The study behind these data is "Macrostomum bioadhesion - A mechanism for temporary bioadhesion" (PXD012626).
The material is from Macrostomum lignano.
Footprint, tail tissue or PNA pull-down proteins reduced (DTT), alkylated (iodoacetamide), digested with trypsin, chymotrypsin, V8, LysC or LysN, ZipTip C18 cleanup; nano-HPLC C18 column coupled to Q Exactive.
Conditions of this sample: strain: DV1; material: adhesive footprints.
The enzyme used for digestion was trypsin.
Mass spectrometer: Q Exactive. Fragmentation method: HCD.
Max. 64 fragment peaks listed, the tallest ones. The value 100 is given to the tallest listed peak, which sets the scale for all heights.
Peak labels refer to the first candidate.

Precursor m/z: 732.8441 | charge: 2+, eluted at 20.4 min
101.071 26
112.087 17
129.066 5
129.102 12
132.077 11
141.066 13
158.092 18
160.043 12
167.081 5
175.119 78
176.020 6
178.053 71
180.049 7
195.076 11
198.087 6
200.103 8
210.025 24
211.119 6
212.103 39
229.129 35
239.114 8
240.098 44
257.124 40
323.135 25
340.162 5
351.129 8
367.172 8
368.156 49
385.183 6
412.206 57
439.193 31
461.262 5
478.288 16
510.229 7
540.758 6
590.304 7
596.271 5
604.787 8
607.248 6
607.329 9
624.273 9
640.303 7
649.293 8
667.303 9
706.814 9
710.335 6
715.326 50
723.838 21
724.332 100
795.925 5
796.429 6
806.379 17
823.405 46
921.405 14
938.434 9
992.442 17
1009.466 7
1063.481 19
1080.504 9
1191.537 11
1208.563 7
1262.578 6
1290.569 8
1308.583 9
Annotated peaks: 101.071 [immonium Q] | 112.087 [immonium R-NH3] | 158.092 [a1] | 175.119 [y1] | 200.103 [AQ internal] | 229.129 [a2] | 239.114 [b2-H2O] | 240.098 [b2-NH3] | 257.124 [b2] | 367.172 [b3-H2O] | 368.156 [b3-NH3] | 385.183 [b3] | 412.206 [y6 2+] | 439.193 [b4-NH3] | 461.262 [y3-NH3] | 478.288 [y3] | 510.229 [b5-NH3] | 540.758 [y9 2+] | 590.304 [y4-NH3] | 596.271 [y10-NH3 2+] | 604.787 [y10 2+] | 607.329 [y4] | 624.273 [b6-H2O] | 640.303 [y11 2+] | 723.838 [p-H2O 2+] | 724.332 [p-NH3 2+] | 806.379 [y6-NH3] | 823.405 [y6] | 921.405 [y7-NH3] | 938.434 [y7] | 992.442 [y8-NH3] | 1009.466 [y8] | 1063.481 [y9-NH3] | 1080.504 [y9] | 1191.537 [y10-NH3] | 1208.563 [y10] | 1262.578 [y11-NH3] | 1290.569 [b11]
First choice: [+57.0215]-QAQAADSEEFRR
Match confidence: likely
Alternative assignments: none in contention